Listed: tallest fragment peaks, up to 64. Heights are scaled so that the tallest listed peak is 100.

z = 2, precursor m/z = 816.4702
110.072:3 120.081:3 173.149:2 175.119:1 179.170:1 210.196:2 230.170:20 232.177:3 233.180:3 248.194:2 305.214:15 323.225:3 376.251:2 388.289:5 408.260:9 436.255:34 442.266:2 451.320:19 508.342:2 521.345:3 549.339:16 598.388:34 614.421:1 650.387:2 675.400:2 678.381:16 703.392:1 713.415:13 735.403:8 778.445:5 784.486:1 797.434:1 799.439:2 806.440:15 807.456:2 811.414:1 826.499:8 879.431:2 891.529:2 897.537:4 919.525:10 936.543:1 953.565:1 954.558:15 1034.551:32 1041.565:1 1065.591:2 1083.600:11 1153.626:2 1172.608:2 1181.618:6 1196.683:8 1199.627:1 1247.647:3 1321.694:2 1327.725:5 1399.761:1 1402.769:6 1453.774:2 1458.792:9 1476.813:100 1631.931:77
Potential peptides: {"(tmtpro)-MIEGALDFK(tmtpro)": 0.99}
Modifications: a TMTpro tag on the N-terminus and a TMTpro tag on K9
Calculated monoisotopic mass: 1630.9250 Da
Precursor mass error: +0.5 ppm
Intensity explained: 65%
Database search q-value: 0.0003
Protein: Carnitine O-acetyltransferase (CRAT, A0A9F2RDZ1)
Location: 170-178
Observed mass: 1630.926 Da
Explained peaks:
110.072 3 ?
120.081 3 imm. F
173.149 2 ?
175.119 1 ?
179.170 1 ?
210.196 2 ?
230.170 20 ?
232.177 3 ?
233.180 3 ?
248.194 2 ?
305.214 15 whole tag
323.225 3 ?
376.251 2 ?
388.289 5 ?
408.260 9 a1
436.255 34 b1
442.266 2 ?
451.320 19 y1
508.342 2 ?
521.345 3 a2
549.339 16 b2
598.388 34 y2
614.421 1 ?
650.387 2 a3
675.400 2 ?
678.381 16 b3
703.392 1 ?
713.415 13 y3
735.403 8 b4
778.445 5 a5
784.486 1 ?
797.434 1 ?
799.439 2 ?
806.440 15 b5
807.456 2 ?
811.414 1 ?
826.499 8 y4
879.431 2 ?
891.529 2 a6
897.537 4 y5
919.525 10 b6
936.543 1 y6-H2O
953.565 1 ?
954.558 15 y6
1034.551 32 b7
1041.565 1 ?
1065.591 2 y7-H2O
1083.600 11 y7
1153.626 2 a8
1172.608 2 ?
1181.618 6 b8
1196.683 8 y8
1199.627 1 ?
1247.647 3 ?
1321.694 2 ?
1327.725 5 ?
1399.761 1 ?
1402.769 6 ?
1453.774 2 ?
1458.792 9 ?
1476.813 100 ?
1631.931 77 precursor

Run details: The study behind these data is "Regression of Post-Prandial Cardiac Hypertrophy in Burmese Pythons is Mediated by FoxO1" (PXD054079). Source organism: Python bivittatus. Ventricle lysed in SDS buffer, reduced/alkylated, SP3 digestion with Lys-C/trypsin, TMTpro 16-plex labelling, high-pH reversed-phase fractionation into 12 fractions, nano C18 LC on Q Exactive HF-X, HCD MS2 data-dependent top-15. Experimental condition: material: heart ventricle tissue; mixed: pooled feeding timepoints (TMT multiplex). For digestion, trypsin was used. Instrument = Q Exactive HF-X. Processing: isotope clusters collapsed and converted to charge 1; other peaks left as measured.